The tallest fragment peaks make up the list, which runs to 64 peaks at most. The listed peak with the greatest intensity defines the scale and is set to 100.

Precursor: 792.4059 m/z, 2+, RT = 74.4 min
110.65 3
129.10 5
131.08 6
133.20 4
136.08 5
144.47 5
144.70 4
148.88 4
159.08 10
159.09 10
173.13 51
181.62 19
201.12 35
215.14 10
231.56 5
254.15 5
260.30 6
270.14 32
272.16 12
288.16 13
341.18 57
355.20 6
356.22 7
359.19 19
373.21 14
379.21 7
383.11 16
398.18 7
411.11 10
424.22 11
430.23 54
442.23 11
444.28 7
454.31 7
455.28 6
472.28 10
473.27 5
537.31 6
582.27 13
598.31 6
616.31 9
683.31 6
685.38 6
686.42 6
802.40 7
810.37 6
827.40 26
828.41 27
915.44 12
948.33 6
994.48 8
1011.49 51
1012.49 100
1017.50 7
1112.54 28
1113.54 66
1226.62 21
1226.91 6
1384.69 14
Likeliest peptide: SISAITPSPNWPADK
Posterior probability: 0.99
Modified residues: none
Chemical formula: C71H110N18O23
Monoisotopic mass: 1582.7991 Da
Matched intensity: 55%
Cleavages seen: 8 of 14
Neutral mass: 1582.797 Da
Cleavage: one end was not made by the enzyme
Order not shown by the fragments: S1-I2, P7-S8, P9-N10, P12-K15
Fragment assignments:
ion	m/z
y4	430.23
y5	616.31
y7	827.40
y9	1011.49
y10	1112.54
b2	201.12
b3	288.16
b4	359.19
b5	472.28
y1-H2O	129.10
y7-NH3	810.37
b3-H2O	270.14
b4-H2O	341.18
a2	173.13
a5	444.28
int SA-CO	131.08
int SA	159.08
int IT	215.14
int ISA-H2O	254.15
int ISA	272.16
int SAIT	373.21
int PNW	398.18
int PSPNW	582.27
immonium W	159.09
y7 13C	828.41

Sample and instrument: Organism(s): Arabidopsis thaliana. Experimental condition: genotype: DCS2 overexpression (YFP tag); treatment: immunoprecipitation bait DCS2 (YFP tag). Digested with trypsin. Instrument = Orbitrap Fusion; fragmentation = HCD.